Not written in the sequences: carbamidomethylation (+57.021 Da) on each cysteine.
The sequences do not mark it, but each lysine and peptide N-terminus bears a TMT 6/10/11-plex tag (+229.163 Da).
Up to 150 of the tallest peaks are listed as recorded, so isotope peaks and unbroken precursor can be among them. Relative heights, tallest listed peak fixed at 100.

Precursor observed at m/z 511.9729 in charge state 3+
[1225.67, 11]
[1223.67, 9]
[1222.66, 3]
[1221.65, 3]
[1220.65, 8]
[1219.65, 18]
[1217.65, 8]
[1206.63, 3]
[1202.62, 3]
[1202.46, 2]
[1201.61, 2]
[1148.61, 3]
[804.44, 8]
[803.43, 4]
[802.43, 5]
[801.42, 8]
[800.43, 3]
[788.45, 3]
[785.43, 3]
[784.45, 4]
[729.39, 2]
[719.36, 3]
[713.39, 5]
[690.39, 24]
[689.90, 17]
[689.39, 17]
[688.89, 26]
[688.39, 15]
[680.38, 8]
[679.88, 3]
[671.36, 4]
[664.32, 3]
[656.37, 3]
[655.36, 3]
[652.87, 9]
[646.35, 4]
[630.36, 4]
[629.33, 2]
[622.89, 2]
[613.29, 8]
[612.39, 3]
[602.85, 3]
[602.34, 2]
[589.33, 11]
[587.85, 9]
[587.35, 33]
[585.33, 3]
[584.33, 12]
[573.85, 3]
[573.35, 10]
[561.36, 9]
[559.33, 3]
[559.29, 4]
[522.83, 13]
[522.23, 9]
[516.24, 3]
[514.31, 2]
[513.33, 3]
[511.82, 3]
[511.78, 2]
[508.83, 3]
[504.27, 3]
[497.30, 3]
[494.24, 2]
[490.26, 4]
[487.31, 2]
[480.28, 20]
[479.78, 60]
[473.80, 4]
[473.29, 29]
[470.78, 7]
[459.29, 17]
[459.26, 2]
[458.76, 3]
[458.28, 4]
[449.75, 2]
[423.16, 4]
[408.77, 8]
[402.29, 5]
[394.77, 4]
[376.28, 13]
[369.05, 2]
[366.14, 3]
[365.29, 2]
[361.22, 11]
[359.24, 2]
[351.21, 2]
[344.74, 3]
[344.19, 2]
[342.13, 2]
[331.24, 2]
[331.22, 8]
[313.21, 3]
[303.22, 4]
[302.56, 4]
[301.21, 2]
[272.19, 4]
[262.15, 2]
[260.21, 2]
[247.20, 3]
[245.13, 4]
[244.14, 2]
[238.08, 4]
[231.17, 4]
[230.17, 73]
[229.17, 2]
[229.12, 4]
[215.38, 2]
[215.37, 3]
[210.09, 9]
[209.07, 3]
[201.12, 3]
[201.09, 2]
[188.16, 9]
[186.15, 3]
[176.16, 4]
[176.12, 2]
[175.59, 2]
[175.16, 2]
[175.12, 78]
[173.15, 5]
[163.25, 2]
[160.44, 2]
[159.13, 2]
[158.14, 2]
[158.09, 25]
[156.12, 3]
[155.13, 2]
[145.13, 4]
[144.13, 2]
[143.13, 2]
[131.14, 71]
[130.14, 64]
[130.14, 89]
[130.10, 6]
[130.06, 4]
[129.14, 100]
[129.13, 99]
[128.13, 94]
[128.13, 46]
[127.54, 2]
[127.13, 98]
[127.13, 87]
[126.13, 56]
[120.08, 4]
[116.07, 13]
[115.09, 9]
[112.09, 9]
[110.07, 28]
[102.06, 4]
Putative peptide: TKQEVEVSR (confident, 99%)
Theoretical neutral mass: 1532.8928 Da
Backbone bonds with an ion: 8 of 8
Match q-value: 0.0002
Protein: Ubiquitin carboxyl-terminal hydrolase 10 (Usp10, P52479)
Protein positions: 657-665
Organism: Mus musculus
Fragment assignments:
102.06,imm(E)
112.09,imm(R-NH3)
126.13,reporter
127.13,reporter
127.13,reporter
128.13,reporter
128.13,reporter
129.13,reporter
129.14,reporter
130.14,reporter
130.14,reporter
131.14,reporter
158.09,y1-NH3
175.12,y1
176.12,y1+i
230.17,cleaved tag
231.17,cleaved tag+i
244.14,y2-H2O
245.13,y2-NH3
262.15,y2
303.22,a1
331.22,b1
344.19,y3-NH3
344.74,b2^2
361.22,y3
408.77,b3^2
473.29,b4^2
473.80,b4^2+i
490.26,y4
514.31,b5-NH3^2
522.83,b5^2
587.35,b6^2
587.85,b6^2+i
589.33,y5

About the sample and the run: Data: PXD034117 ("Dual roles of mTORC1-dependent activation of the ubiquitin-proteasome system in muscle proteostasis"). Biological source: Mus musculus. Proteolysis: trypsin. Source instrument: Q Exactive HF.